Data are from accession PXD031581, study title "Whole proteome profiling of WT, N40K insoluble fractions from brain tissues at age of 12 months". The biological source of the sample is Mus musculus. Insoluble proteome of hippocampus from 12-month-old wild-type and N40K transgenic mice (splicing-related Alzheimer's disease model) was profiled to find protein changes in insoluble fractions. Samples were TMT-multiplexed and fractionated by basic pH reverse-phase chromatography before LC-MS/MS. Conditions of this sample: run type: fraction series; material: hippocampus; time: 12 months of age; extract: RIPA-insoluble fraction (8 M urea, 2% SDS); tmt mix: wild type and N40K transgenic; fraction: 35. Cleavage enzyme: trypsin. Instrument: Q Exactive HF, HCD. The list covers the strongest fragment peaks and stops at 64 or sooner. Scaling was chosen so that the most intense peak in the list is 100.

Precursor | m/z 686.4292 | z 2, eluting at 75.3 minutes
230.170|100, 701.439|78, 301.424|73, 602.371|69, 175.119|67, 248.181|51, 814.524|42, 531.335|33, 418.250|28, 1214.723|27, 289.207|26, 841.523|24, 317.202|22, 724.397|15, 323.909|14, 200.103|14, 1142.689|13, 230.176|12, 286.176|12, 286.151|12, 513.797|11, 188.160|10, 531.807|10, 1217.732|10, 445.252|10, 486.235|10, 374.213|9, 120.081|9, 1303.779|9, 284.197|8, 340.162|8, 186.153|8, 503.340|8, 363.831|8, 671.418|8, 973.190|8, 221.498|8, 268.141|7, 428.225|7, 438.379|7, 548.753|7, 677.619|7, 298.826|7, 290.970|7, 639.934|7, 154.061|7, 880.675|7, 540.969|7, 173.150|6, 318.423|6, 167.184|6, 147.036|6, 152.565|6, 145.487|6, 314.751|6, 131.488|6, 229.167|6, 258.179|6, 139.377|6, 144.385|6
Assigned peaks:
y1 175.12
y3 374.21
y4 445.25
y6 671.42
y8 841.52
b1 317.20
b2 418.25
b3 531.34
b4 602.37
b5 701.44
b6 814.52
y2-NH3 286.15
y4-NH3 428.23
a1 289.21
a3 503.34
AQ internal 200.10
LAV internal 284.20
TLA internal 286.18
intact tag 230.17
Candidate sequences:
#1 (tmt)-STLAVLIAAQR (prob. 99%)
Modified residues: a TMT 6/10/11-plex tag on the N-terminus
Cleavages seen: 9 of 10
From protein: Ribonucleoprotein PTB-binding 2 (Raver2, Q7TPD6)
Position in protein: 304-314
Neutral mass: 1370.844 Da
Order not fixed by the main ion series: A9-Q10